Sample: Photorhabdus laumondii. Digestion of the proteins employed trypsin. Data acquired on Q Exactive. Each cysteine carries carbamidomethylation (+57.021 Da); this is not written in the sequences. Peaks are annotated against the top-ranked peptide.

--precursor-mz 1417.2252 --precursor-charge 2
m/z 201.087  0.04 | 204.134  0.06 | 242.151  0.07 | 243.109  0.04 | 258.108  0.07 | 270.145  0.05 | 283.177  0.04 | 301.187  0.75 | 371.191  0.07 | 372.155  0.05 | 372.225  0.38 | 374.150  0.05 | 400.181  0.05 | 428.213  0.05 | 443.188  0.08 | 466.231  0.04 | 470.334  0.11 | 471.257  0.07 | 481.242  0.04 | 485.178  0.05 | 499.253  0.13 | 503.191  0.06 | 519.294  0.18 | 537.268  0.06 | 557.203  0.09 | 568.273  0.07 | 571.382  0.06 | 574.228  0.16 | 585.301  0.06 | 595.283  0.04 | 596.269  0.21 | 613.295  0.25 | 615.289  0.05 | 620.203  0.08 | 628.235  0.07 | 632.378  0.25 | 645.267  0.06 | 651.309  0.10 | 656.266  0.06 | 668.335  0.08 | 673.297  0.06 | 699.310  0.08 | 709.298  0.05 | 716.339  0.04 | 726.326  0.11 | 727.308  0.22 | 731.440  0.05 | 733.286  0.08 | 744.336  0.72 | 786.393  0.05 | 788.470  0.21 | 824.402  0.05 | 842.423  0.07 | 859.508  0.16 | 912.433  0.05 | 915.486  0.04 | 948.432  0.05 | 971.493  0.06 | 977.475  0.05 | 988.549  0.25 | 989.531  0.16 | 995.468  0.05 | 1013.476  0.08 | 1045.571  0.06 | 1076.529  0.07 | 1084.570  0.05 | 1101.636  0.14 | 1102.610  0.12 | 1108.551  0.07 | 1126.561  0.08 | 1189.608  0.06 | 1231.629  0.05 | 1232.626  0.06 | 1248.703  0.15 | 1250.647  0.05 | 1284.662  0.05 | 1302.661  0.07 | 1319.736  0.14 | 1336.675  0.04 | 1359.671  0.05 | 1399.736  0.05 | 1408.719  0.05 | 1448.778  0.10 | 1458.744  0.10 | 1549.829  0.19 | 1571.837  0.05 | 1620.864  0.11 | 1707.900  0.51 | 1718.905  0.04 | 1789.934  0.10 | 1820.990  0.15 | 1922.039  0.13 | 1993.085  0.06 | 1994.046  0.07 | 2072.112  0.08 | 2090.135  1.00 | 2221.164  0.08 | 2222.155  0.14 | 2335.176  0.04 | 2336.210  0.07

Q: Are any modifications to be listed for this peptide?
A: None to report.

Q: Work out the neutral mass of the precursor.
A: It comes to 2832.436 Da, via (m/z − 1.00728) × 2.

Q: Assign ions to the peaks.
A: y21 2090.135, y3 301.187, b8 744.336, y17 1707.900, y4 372.225, y10 988.549, y6 632.378, b7 613.295, b8-17 727.308, b7-17 596.269, y8 788.470, y15 1549.829, y5 519.294, y9 859.508, y18 1820.990, y12 1248.703, y22 isotope 2222.155, y13 1319.736, y11 1101.636, y19 1922.039, b6 499.253, y16 1620.864, b8-18 726.326, y14 1448.778, y22 2221.164, b11 1013.476, y21-18 2072.112, b12 1126.561, b4 371.191, y23 isotope 2336.210, a6 471.257, b3 242.151, b12-18 1108.551, int. AEG 258.108, a7 585.301, y21^2+ 1045.571, y2 204.134, y20 1993.085, b11-18 995.468, int. EGAN 372.155, int. PAT 270.145, parent-17^2+ 1408.719, b10 912.433, b5 428.213, int. GANM 374.150, y7 731.440, a8 716.339, y23 2335.176, b7-18 595.283, b6-18 481.242, int. AE 201.087, y3-18 283.177, int. GAN 243.109

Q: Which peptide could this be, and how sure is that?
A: AVAEGANMPATISATEAFIEAGVLFAPGK [secure]

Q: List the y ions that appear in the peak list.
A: y2, y3, y4, y5, y6, y7, y8, y9, y10, y11, y12, y13, y14, y15, y16, y17, y18, y19, y20, y21, y22 and y23.

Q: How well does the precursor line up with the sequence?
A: With a calculated m/z of 1417.2257, the error comes to -0.3 ppm.

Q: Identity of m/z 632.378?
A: Peak m/z 632.378 -> y6: the last 6 residues (LFAPGK), charge 1+.

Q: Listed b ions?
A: b3, b4, b5, b6, b7, b8, b10, b11 and b12.